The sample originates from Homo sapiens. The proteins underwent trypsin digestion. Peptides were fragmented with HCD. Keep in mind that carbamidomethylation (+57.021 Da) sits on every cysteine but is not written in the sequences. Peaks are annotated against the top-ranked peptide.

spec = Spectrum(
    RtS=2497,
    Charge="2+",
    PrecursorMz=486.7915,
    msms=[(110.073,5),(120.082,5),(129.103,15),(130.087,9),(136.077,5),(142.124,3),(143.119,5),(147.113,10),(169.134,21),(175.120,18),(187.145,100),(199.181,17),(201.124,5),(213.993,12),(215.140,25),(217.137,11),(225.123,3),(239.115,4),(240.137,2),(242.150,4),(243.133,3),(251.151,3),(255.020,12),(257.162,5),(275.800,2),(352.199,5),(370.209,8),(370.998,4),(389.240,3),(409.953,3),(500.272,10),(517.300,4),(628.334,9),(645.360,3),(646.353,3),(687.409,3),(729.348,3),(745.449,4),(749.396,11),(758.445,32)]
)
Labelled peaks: y1-H2O = 129.103 | y1-NH3 = 130.087 | y1 = 147.113 | a2 = 187.145 | b2 = 215.140 | int. LQ = 242.150 | int. LQQ = 370.209 | y3 = 389.240 | y4-NH3 = 500.272 | y4 = 517.300 | y5-NH3 = 628.334 | y5 = 645.360 | y6 = 758.445
Candidate: TLLQQLQ(deam)K
Probability correct: 0.90
Alternatives: TLLQQ(deam)LQK (confidence 0.10)
Localization is not certain.
PTMs: deamidation on Q7 | Elemental formula: C43H77N11O14 | Monoisotopic mass: 971.5651 Da | Precursor error: +3.4 ppm | Share of listed intensity explained: 57% | Precursor neutral mass: 971.568 Da